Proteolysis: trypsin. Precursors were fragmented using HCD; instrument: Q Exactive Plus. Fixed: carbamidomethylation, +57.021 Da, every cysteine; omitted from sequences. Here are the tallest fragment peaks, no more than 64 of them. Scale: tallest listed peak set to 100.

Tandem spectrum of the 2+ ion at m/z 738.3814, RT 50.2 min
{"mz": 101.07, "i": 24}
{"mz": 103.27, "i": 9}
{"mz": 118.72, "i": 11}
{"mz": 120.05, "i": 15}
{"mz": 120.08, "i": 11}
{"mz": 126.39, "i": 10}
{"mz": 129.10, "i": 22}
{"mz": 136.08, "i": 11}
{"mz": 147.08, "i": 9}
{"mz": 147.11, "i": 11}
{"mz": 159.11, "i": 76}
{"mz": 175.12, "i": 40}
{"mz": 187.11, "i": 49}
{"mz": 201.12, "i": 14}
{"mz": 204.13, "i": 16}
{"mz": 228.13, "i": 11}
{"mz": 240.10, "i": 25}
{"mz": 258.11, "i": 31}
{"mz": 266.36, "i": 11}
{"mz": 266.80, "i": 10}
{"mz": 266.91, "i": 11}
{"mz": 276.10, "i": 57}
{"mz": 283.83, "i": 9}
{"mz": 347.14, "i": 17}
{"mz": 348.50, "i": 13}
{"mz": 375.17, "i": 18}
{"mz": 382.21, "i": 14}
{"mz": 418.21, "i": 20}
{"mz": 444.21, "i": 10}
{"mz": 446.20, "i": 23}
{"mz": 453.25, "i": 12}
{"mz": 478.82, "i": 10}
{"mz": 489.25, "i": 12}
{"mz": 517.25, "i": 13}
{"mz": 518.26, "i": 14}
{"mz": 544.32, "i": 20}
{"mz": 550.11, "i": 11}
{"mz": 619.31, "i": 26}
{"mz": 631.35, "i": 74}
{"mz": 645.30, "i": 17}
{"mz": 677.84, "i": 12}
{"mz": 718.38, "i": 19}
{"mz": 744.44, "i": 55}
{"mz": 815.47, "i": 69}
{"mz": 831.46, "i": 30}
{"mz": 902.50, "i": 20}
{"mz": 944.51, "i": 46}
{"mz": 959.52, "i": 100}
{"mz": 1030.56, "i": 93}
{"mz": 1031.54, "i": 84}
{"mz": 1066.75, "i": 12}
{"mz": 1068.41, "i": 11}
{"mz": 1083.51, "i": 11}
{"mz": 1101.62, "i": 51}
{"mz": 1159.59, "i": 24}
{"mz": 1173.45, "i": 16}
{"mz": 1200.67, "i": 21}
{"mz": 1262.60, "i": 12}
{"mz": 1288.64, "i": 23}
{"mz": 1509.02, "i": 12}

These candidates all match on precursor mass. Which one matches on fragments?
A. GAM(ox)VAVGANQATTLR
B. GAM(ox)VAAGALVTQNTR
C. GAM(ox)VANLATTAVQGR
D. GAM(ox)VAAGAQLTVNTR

B. Matched fragment ions of the b and y series: 7 for A, 14 for B, 8 for C and 12 for D.

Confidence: 90%
Peak assignments: 101.07 is a2, 175.12 is y1, 276.10 is b3, 375.17 is b4, 382.21 is b5-64, 418.21 is a5, 446.20 is b5, 453.25 is b6-64, 517.25 is b6, 518.26 is y4, 619.31 is y5, 645.30 is b8, 718.38 is y6, 831.46 is y7, 902.50 is y8, 959.52 is y9, 1030.56 is y10, 1200.67 is y12